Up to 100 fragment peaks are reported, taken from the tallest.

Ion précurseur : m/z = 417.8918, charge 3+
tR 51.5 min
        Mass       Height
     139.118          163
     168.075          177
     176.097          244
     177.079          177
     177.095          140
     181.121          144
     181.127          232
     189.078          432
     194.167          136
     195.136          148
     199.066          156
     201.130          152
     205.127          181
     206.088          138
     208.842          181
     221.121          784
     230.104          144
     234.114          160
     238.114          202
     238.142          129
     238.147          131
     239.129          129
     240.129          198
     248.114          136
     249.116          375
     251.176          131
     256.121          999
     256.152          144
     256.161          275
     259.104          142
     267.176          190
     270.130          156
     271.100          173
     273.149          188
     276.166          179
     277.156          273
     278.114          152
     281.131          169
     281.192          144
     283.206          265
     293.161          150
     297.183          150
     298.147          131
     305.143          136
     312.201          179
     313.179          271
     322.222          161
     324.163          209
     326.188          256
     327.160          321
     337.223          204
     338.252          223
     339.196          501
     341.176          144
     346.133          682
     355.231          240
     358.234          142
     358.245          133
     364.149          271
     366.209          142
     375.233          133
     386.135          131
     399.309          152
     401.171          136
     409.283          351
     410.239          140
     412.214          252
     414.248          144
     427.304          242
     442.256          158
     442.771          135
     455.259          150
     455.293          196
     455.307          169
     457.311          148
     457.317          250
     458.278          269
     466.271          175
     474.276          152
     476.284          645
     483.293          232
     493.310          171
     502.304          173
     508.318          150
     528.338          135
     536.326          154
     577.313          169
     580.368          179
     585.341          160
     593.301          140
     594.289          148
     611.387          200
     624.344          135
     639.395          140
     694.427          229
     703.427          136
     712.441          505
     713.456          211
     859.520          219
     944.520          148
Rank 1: not identified
Precursor neutral mass: 1250.654 Da

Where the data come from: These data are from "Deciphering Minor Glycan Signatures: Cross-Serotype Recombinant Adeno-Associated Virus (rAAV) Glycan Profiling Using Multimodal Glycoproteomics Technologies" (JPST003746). Conditions of this sample: organism: adeno-associated virus (recombinant vector); material: purified recombinant AAV vector preparation. The proteins had been digested by Asp-N. The peptides were measured on timsTOF fleX MALDI-2.